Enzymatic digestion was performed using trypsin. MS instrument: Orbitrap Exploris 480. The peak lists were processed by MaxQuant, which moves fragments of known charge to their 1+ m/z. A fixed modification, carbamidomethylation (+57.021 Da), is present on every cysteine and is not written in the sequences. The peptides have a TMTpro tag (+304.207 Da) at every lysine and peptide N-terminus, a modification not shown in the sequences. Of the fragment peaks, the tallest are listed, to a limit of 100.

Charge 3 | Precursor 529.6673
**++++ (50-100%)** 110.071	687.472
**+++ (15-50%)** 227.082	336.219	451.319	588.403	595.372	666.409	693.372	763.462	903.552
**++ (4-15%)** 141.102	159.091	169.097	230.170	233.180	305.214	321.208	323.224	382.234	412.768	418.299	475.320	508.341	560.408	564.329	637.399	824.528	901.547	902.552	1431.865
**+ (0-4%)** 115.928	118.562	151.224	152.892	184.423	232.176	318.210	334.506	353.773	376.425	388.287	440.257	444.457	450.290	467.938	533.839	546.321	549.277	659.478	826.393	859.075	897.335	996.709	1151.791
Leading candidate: LGLVHPASGK
Probability: 99%
Mods: only the fixed ones
Monoisotopic mass: 1585.9801 Da
Explained intensity: 63%
Residues the ladder does not order: none
Marked peaks: imm H at 110.07; internal PA-CO at 141.10; internal PA at 169.10; cleaved tag at 305.21; y5^2 at 382.23; b5^2 at 412.77; b1 at 418.30; y1 at 451.32; b2 at 475.32; y2 at 508.34; a3 at 560.41; b3 at 588.40; y3 at 595.37; a4 at 659.48; y4 at 666.41; b4 at 687.47; y5 at 763.46; b5 at 824.53